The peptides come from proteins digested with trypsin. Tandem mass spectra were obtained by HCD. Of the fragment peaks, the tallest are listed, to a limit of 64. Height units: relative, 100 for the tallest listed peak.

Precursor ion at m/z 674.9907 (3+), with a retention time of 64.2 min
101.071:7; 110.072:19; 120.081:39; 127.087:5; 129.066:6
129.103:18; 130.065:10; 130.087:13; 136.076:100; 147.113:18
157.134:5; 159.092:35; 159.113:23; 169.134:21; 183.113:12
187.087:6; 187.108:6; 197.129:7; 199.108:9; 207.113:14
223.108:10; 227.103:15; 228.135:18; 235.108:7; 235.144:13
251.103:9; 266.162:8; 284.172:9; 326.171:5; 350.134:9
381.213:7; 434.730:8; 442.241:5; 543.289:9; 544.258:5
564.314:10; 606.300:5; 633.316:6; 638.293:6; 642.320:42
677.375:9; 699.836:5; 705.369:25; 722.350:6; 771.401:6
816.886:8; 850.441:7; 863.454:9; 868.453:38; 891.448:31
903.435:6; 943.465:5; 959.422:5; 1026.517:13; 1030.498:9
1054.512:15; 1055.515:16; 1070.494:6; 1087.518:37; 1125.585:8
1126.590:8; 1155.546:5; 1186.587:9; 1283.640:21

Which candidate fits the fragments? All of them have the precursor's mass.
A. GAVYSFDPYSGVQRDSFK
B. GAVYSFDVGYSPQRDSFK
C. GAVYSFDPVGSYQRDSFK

C. b and y ions that find a matching peak: 9 for A, 8 for B and 13 for C.

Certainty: 0.99
Matched peaks: 101.071 a2 | 120.081 immonium F | 129.066 b2 | 129.103 y1-H2O | 130.087 y1-NH3 | 136.076 immonium Y | 147.113 y1 | 169.134 internal-PV-CO | 197.129 internal-PV | 207.113 internal-SF-CO | 223.108 internal-YS-CO | 228.135 b3 | 235.108 internal-SF | 251.103 internal-YS | 350.134 internal-SFD | 381.213 y3 | 544.258 y9++ | 633.316 y11-H2O++ | 642.320 y11++ | 699.836 y12++ | 816.886 y14++ | 943.465 y7 | 1030.498 y8 | 1070.494 y9-NH3 | 1087.518 y9 | 1186.587 y10 | 1283.640 y11